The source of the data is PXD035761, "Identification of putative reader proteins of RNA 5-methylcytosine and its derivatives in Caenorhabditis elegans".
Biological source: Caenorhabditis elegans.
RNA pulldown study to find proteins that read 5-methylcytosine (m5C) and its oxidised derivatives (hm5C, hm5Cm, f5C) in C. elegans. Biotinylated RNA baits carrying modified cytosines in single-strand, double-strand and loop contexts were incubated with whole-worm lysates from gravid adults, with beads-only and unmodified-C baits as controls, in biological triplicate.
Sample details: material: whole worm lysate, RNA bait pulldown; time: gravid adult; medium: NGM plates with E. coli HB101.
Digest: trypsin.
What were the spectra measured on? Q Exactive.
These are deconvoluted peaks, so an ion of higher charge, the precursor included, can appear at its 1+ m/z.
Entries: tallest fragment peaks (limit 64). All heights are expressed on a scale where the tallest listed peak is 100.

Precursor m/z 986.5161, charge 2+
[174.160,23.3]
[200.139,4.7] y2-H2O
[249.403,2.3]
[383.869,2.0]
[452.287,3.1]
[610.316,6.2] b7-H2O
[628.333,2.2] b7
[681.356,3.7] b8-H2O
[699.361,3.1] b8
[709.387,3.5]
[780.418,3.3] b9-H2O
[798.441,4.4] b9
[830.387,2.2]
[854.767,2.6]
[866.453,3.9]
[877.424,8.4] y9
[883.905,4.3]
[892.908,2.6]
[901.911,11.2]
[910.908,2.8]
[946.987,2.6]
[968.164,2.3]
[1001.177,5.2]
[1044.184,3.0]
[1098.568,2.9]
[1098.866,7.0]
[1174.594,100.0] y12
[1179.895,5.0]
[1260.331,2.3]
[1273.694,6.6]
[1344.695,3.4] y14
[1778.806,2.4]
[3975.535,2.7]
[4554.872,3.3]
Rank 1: ASLADGLAVPTVGGN[Deamidated]SLETAK - 50%